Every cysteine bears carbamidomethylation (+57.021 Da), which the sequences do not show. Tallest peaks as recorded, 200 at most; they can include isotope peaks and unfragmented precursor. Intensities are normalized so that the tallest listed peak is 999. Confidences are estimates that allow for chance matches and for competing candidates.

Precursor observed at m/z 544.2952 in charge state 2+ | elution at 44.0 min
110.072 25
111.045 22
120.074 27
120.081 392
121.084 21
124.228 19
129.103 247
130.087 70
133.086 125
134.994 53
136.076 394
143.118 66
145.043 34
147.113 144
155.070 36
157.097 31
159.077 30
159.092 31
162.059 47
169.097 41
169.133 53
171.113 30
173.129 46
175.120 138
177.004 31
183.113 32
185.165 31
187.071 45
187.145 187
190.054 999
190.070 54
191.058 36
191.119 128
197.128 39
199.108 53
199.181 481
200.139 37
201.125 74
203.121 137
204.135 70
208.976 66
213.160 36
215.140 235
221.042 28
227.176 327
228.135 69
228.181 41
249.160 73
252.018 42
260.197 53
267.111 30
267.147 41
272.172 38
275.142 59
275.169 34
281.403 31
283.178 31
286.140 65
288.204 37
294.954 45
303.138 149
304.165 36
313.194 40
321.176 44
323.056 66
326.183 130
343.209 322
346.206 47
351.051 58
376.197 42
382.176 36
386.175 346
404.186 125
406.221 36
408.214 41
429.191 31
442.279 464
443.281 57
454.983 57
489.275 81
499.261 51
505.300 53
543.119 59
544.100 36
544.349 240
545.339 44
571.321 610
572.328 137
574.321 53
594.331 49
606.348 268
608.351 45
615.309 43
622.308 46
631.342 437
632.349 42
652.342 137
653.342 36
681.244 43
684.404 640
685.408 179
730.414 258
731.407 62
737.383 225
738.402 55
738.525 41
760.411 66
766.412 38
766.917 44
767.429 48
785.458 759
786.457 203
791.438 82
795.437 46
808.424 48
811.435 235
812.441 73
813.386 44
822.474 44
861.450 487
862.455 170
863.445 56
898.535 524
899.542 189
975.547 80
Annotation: y1 +R (175.120), y3 +PA (343.209), y4 +V (442.279), y5 +E (571.321), y6 +L (684.404), y7 +T (785.458), y8 +I (898.535), b1 +(+42.01)-M(+15.99) (190.054), b2 +I (303.138), b3 +T (404.186), y3-NH3 (326.183), b3-H2O (386.175), b4-H2O (499.261), a1 (162.059), a2 (275.142), internal PA (169.097), internal VP-CO (169.133), internal IT-CO (187.145), internal VP (197.128), internal IT (215.140), b1 M+1 (191.058), y4 M+1 (443.281), y5 M+1 (572.328), y6 M+1 (685.408), y7 M+1 (786.457), y8 M+1 (899.542)
Top candidate: (+42.01)-M(+15.99)ITLEVPAR
Confidence: very strong, 99%
Close rivals: none close
Monoisotopic mass: 1086.5743 Da
Precursor error: +1.4 ppm
From protein: Mitochondrial chaperone BCS1 (BCS1L, Q9Y276)
Protein positions: 48-56
Protein's organism: Homo sapiens
Neutral mass: 1086.576 Da

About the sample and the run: In terms of species, the sample is from Homo sapiens. Ion dissociation was performed by HCD.